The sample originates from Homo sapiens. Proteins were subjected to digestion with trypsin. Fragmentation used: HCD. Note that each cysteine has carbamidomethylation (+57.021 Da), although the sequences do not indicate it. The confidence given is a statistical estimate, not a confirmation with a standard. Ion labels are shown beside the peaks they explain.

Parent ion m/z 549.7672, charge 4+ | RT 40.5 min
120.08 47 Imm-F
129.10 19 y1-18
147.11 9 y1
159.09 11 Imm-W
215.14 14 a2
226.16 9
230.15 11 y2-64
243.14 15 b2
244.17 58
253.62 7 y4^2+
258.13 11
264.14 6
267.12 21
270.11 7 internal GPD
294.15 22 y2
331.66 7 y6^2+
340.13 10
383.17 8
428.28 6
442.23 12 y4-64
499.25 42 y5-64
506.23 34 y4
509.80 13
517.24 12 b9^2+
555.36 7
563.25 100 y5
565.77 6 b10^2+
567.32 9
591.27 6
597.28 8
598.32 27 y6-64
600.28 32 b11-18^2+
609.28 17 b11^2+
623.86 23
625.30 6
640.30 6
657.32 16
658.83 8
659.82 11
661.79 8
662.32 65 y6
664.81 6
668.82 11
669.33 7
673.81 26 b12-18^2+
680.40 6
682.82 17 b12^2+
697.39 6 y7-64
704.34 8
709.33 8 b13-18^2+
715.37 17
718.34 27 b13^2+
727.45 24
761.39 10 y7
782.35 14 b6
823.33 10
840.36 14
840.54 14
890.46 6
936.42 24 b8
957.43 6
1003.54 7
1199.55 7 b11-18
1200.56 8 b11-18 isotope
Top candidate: IETDHWPGPPSFAVVGPDM[+15.9949]K (99%)
PTMs: oxidation on M19; Formula: C100H146N24O30S; Calculated monoisotopic mass: 2195.0357 Da; Share of listed intensity explained: 63%; Bond coverage: 13 of 19; Protein match: Actin-binding LIM protein 1 (ABLIM1, O14639); Protein's organism: Homo sapiens; Observed mass: 2195.040 Da; Order not fixed by the main ion series: I1-E2, T3-W6, P7-G8, P17-D18